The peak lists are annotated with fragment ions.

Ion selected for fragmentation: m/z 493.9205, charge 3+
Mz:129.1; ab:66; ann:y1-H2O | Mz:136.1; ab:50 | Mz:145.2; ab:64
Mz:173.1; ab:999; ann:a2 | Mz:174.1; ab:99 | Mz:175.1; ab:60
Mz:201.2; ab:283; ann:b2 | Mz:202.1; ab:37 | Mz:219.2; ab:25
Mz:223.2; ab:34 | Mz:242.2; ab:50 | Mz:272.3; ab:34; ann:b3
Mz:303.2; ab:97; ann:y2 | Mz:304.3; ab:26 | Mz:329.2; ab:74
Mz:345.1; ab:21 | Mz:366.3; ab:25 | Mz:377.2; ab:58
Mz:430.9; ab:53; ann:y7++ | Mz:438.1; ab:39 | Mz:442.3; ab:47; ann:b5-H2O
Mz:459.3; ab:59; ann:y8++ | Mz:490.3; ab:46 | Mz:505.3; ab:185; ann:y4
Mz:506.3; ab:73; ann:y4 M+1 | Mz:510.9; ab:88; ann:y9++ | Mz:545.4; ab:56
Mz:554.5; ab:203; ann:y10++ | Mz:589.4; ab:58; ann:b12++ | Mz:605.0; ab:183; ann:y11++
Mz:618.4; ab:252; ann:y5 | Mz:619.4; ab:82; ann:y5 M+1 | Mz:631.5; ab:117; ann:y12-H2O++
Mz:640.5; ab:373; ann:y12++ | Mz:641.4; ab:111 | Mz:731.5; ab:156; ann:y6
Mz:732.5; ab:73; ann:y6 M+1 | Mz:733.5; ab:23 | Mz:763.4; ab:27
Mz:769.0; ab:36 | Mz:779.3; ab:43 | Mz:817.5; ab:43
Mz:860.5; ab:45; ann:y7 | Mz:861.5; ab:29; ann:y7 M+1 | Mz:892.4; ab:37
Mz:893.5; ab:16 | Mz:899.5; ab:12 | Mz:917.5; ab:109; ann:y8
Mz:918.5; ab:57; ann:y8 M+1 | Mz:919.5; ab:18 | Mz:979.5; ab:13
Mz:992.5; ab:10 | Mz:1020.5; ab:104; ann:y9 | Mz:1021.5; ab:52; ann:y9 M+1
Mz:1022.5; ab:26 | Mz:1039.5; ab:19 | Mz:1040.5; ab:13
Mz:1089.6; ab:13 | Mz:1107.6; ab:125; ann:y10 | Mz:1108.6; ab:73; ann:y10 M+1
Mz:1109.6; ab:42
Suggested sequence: SLATSCGEILSDRK (prob. 99%)
Formula: C60H106N18O23S
Precursor error: -0.1 ppm
Bond coverage: 10 of 13
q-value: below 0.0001
Protein: Protein Shroom2 (Shroom2, A2ALU4)
Protein's organism: Mus musculus
Measured neutral mass: 1478.740 Da

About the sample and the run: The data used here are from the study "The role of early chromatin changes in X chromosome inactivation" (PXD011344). The analysed material came from Mus musculus. The sample: strain: TX1072 female embryonic stem cell line or derived clone; material: embryonic stem cell nuclear extract; extract: anti-FLAG immunoprecipitation, on-bead digest. Proteolytic enzyme: trypsin. Acquisition details: instrument Orbitrap Fusion, fragmentation HCD. The fragment scans are low resolution (about ±0.5 m/z).